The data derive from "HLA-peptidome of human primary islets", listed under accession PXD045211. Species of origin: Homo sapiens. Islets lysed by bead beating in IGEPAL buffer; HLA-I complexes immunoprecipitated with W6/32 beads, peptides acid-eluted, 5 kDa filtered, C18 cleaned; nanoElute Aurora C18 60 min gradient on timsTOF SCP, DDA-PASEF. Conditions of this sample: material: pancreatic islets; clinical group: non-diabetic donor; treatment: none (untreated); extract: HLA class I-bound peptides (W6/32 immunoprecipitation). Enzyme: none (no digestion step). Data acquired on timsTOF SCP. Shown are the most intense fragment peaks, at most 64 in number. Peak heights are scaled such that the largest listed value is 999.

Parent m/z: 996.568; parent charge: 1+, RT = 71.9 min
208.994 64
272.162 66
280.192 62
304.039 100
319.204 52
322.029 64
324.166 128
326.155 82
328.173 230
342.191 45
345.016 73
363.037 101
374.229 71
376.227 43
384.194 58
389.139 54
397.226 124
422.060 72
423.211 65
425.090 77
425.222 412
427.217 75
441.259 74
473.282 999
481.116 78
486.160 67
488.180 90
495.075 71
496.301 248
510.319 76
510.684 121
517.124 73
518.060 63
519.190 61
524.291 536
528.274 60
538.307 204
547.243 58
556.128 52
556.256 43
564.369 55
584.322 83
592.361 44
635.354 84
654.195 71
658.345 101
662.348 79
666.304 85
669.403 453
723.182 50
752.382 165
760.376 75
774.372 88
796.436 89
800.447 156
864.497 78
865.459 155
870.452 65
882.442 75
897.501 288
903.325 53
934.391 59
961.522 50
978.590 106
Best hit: VPMPVPMLI
Confidence in the match: 99%
Cleavages seen: 8 of 8
Precursor neutral mass: 995.561 Da
Labelled peaks:
326.16,PMP internal
328.17,b3
342.19,PML internal
376.23,y3
397.23,a4
425.22,b4
441.26,VPML internal
473.28,y4
496.30,a5
524.29,b5
538.31,PVPML internal
669.40,y6
752.38,b7
800.45,y7
865.46,b8
897.50,y8